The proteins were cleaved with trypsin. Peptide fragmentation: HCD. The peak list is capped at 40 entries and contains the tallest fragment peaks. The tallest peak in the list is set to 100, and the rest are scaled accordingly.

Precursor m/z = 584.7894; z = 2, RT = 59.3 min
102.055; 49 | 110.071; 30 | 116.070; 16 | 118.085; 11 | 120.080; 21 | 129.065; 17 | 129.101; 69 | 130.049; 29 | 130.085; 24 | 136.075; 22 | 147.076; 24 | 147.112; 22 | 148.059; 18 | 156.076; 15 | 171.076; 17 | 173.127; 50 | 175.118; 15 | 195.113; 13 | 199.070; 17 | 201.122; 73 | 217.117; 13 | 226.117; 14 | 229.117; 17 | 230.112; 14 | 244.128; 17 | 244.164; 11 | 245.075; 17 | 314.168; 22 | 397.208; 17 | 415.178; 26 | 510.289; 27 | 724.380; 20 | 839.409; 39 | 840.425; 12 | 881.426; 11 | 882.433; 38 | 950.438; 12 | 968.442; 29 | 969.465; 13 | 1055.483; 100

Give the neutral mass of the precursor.
The neutral mass is 1167.564 Da, from (m/z − 1.00728) × 2.

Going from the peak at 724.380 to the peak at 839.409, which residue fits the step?
Observed 115.029, residue mass 115.027, matched to aspartate (D).

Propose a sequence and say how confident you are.
ISEDVDLSYK (high, 99%)

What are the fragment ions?
147.112: y1; 397.208: y3; 510.289: y4; 724.380: y6; 839.409: y7; 968.442: y8; 1055.483: y9; 201.122: b2; 129.101: y1-H2O; 130.085: y1-NH3; 950.438: y8-H2O; 173.127: a2; 229.117: int DL; 245.075: int ED; 102.055: Imm-E; 136.075: Imm-Y

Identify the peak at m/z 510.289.
m/z 510.289 corresponds to y4, i.e. the last 4 residues (LSYK), charge 1+.

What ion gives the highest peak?
The m/z 1055.483 peak is y9, meaning the last 9 residues (SEDVDLSYK), charge 1+.